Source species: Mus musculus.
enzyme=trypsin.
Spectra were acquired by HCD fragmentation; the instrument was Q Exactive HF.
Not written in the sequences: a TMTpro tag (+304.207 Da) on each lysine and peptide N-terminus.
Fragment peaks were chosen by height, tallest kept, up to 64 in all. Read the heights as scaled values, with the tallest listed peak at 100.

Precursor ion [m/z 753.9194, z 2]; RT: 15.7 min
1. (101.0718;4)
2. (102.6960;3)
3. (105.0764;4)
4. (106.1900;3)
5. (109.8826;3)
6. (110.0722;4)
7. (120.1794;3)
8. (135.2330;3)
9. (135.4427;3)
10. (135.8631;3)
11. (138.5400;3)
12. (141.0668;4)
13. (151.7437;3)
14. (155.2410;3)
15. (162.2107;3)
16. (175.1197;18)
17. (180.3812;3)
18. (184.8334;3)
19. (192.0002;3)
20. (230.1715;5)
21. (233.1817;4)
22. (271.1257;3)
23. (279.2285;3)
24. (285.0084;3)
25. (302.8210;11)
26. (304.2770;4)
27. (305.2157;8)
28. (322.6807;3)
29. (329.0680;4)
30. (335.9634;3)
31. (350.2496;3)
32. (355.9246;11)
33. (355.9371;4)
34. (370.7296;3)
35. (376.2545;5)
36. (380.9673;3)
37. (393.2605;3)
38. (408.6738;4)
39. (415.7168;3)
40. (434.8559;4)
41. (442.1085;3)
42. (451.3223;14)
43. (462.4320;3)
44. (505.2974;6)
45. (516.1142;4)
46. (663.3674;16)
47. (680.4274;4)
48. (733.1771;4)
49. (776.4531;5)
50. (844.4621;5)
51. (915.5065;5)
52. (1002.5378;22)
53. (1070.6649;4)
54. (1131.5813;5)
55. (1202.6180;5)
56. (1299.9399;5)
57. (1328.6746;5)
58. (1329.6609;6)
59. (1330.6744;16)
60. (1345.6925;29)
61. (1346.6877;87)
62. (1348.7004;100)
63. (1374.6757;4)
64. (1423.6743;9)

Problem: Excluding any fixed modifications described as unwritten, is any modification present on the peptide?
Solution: No, nothing to report.

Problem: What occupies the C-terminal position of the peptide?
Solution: R (arginine).

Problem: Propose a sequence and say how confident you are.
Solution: AESALQSAQAAR
Reliability: 0.99
Next best: n/a

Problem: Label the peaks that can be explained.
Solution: [(1002.5378, "y10"), (175.1197, "y1"), (663.3674, "b4"), (305.2157, "intact tag"), (505.2974, "b2"), (1131.5813, "y11"), (776.4531, "b5"), (376.2545, "b1"), (915.5065, "y9"), (844.4621, "y8"), (101.0718, "imm Q")]

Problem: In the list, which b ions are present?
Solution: b1, b2, b4 and b5.